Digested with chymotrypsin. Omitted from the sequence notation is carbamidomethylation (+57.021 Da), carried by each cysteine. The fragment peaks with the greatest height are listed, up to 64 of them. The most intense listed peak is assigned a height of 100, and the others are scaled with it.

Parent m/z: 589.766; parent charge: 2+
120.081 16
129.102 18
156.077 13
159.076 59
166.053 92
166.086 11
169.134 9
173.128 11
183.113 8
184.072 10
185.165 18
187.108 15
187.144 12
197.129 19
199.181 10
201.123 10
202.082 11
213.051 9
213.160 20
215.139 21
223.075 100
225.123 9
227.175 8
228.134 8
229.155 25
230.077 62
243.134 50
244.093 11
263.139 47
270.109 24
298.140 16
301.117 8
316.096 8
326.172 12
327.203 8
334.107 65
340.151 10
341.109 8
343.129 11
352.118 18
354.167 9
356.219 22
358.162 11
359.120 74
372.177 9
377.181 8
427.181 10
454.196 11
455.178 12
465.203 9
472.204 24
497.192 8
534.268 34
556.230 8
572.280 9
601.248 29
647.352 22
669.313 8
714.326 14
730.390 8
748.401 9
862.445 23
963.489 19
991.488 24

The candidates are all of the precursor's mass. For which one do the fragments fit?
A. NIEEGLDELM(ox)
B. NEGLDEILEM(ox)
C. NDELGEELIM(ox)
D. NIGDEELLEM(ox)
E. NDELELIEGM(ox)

E
Number of matched b and y ions: 2 for A, 3 for B, 4 for C, 2 for D and 9 for E.

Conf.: 99%
Peak annotations:
y2: 223.075
y1: 166.053
b3: 359.120
y3-H2O: 334.107
b2: 230.077
y2-CH4SO: 159.076
int. EL: 243.134
b5: 601.248
b4: 472.204
int. LEL: 356.219
int. EL-CO: 215.139
y3: 352.118
b6: 714.326
b4-NH3: 455.178
a2: 202.082
int. DEL: 358.162
b4-H2O: 454.196
int. DEL-H2O: 340.151
int. LI-CO: 199.181
int. ELE: 372.177
int. EL-H2O: 225.123
b2-NH3: 213.051
y4: 465.203
int. ELE-H2O: 354.167
int. LI: 227.175
b3-H2O: 341.109